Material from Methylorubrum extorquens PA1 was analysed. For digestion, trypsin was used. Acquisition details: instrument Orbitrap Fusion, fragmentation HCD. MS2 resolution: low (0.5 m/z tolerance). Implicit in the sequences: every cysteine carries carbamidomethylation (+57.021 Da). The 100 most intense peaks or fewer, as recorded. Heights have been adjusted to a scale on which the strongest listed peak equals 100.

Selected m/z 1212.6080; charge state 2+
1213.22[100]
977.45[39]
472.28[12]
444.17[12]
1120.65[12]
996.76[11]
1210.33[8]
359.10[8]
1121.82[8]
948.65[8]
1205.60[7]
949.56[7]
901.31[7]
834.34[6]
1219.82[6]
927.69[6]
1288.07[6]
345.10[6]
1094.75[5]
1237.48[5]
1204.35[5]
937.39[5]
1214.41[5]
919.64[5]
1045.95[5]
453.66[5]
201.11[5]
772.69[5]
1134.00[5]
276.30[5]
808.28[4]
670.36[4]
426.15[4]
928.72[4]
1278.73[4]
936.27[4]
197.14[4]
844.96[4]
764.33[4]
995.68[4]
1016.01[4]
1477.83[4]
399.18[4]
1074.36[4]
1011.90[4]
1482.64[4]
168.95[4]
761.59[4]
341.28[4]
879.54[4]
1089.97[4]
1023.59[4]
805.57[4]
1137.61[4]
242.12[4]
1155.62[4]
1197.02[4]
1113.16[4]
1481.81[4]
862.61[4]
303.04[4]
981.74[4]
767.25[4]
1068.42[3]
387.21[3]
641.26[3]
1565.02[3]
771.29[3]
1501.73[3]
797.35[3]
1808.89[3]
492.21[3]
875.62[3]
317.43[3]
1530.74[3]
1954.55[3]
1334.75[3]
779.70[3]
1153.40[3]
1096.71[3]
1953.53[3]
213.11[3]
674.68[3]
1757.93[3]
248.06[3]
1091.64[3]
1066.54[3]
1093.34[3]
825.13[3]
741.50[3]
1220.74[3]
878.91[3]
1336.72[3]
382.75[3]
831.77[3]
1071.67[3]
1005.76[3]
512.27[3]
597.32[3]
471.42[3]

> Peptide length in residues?
Peptide length = 23 residues.

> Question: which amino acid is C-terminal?
Lysine [K].

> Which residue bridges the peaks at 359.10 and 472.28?
Taking the difference yields 113.18, in agreement with leucine or isoleucine (L/I), residue mass 113.08.

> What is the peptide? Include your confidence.
AETGIPVFKFDVGDLASCEAGIK (prob. 0.99)

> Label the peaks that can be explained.
317.43 -> y3 +GIK; 764.33 -> y7; 948.65 -> y9 +LA; 1120.65 -> y11 +GD; 1219.82 -> y12 +V; 1334.75 -> y13 +D; 1481.81 -> y14 +F; 741.50 -> y14^2; 805.57 -> y15^2 +K; 878.91 -> y16^2 +F; 977.45 -> y18^2 +PV; 201.11 -> b2 +AE; 359.10 -> b4 +TG; 472.28 -> b5 +I; 1205.60 -> b11; 341.28 -> b4-H2O; 797.35 -> b8-H2O; 444.17 -> a5; 1121.82 -> y11 isotope; 1220.74 -> y12 isotope; 1482.64 -> y14 isotope

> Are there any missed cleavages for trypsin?
Total missed: 1 (after K9).